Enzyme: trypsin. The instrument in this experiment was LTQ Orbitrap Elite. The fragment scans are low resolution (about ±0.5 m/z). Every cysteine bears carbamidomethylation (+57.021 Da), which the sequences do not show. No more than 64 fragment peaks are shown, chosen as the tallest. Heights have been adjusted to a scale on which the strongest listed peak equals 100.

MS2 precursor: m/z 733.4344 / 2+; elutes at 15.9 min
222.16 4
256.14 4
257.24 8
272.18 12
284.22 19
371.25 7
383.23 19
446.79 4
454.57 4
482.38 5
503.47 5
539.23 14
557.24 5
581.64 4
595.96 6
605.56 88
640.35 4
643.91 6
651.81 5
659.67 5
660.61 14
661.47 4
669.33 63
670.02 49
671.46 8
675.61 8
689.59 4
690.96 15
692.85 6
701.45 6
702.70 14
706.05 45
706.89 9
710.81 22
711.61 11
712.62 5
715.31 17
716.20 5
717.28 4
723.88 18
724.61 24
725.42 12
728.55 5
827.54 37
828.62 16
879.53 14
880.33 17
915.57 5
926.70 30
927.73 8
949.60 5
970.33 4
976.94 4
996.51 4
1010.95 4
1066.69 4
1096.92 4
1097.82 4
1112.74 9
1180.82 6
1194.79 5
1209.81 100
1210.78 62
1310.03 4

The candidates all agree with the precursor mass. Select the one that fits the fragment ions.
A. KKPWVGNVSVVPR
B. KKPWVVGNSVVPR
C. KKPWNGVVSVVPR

(B)
Matching b and y ions: 12 for A, 14 for B and 12 for C.

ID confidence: near certain, 99%
Ion assignments:
1209.81,y11
605.56,y11^2
669.33,y12^2
1210.78,y11 iso1
827.54,y8
926.70,y9
724.61,precursor-H2O^2
828.62,y8 iso1
660.61,y12-H2O^2
272.18,y2
1112.74,y10
927.73,y9 iso1
671.46,y6
257.24,b2
371.25,y3
1194.79,b11
728.55,y7
996.51,b9